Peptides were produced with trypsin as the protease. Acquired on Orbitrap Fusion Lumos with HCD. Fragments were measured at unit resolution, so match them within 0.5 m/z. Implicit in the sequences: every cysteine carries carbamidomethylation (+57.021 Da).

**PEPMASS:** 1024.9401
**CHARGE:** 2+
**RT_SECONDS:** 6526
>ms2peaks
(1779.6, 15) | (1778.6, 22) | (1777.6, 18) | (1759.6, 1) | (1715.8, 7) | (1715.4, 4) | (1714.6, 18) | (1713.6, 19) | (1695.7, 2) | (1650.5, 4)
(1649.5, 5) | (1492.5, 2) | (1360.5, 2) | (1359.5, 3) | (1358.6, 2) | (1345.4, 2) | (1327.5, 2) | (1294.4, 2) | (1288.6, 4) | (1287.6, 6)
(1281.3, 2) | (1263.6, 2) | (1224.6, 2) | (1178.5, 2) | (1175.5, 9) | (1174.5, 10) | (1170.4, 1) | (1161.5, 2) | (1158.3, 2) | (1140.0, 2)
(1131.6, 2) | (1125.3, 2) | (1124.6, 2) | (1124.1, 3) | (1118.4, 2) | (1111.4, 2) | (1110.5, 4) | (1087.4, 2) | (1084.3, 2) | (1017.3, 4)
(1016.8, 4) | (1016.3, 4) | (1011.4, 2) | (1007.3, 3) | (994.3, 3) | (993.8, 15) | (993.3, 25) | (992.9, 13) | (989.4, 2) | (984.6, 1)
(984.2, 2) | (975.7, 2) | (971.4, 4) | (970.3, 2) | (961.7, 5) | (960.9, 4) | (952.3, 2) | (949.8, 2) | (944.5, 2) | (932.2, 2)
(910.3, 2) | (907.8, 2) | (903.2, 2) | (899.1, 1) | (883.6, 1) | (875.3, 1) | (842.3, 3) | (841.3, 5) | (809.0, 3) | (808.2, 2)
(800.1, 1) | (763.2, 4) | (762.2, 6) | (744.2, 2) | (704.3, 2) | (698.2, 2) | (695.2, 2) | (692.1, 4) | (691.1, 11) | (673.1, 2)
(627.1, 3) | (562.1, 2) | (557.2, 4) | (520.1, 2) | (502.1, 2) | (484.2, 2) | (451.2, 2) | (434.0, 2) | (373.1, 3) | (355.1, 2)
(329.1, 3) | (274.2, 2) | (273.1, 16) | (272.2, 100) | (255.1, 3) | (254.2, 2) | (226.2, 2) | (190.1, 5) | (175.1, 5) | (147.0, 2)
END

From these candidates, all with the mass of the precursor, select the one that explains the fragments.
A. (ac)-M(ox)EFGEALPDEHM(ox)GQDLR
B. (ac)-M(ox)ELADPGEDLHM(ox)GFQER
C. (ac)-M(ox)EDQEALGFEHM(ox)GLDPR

C.

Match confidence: 0.99
Interpreted peaks:
m/z 175.1: y1
m/z 190.1: b1
m/z 255.1: y2-NH3
m/z 272.2: y2
m/z 434.0: b3
m/z 557.2: y5
m/z 562.1: b4
m/z 673.1: b5-H2O
m/z 691.1: b5
m/z 692.1: b5 iso1
m/z 704.3: y6
m/z 762.2: b6
m/z 841.3: y7
m/z 842.3: y7 iso1
m/z 875.3: b7
m/z 1174.5: y10
m/z 1175.5: y10 iso1
m/z 1287.6: y11
m/z 1288.6: y11 iso1
m/z 1327.5: b11-H2O
m/z 1358.6: y12
m/z 1359.5: y12 iso1
m/z 1492.5: b12
m/z 1713.6: y15-NH3
m/z 1714.6: y15-NH3 iso1
m/z 1777.6: b15
m/z 1778.6: b15 iso1